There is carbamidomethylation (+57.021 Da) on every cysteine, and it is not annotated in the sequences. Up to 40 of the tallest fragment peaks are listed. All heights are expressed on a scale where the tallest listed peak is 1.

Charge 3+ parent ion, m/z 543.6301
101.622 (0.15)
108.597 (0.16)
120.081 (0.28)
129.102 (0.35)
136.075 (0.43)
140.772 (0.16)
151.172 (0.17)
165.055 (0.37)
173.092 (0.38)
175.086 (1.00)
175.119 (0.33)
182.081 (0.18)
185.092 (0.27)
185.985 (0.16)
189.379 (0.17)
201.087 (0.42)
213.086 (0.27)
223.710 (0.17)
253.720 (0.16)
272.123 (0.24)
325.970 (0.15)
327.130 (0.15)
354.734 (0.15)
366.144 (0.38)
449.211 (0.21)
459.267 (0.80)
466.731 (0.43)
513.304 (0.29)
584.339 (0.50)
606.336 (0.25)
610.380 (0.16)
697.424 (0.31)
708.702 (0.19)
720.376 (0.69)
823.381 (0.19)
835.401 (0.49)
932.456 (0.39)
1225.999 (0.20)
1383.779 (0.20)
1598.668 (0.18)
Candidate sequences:
1. LAKDVGIPDNFGQVR 99%
Elemental formula: C72H117N21O22; Mass error: +0.2 ppm; Explained intensity: 40%; Backbone bonds with an ion: 7 of 14; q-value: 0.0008; Order taken from the database: L1-G6, G12-V14
Marked peaks:
immonium F: 120.081
y1: 175.119
int. DVG: 272.123
int. PDN: 327.130
y4: 459.267
y8^2: 466.731
b6: 584.339
y5: 606.336
b7: 697.424
y6: 720.376
y7: 835.401
y8: 932.456

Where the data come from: Proteins were cut into peptides with trypsin. Instrument: Q Exactive; fragmentation: HCD.